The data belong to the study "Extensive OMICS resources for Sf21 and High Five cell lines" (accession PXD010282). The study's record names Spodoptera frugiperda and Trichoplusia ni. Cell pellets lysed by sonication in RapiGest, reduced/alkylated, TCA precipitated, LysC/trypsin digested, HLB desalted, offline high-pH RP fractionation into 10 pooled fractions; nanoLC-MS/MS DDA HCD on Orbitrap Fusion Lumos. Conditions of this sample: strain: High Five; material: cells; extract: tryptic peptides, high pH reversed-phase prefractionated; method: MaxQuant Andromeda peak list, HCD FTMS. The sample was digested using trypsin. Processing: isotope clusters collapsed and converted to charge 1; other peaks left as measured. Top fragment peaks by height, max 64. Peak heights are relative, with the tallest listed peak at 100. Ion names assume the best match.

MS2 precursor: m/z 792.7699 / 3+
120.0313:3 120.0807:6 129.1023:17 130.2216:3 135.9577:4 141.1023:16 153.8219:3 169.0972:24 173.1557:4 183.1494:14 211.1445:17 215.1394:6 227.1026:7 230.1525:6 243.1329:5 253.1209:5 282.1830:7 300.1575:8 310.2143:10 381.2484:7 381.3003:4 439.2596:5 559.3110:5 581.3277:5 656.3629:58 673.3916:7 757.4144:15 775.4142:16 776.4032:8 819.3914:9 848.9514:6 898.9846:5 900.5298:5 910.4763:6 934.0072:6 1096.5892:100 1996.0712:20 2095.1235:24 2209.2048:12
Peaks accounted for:
y1-H2O 129.1023
a2 141.1023
b2 169.0972
int(PI-CO) 183.1494
int(PI) 211.1445
int(IT) 215.1394
int(PE) 227.1026
int(TK) 230.1525
int(LE) 243.1329
b3 282.1830
int(VEA) 300.1575
int(PIV) 310.2143
b4 381.2484
y5 559.3110
b6 581.3277
y6 656.3629
y7 757.4144
y15++ 848.9514
y17++ 934.0072
y10 1096.5892
y18 1996.0712
y19 2095.1235
Top candidate: APIVEAVLEETKPEITPPESVK [90%]
Modifications: none
Elemental formula: C107H178N24O36
Theoretical neutral mass: 2375.2836 Da
Share of listed intensity explained: 78%
Bonds covered: 10 of 21
Precursor neutral mass: 2375.288 Da
Order not fixed by the main ion series: A1-P2, L8-K12, P13-I15, P18-K22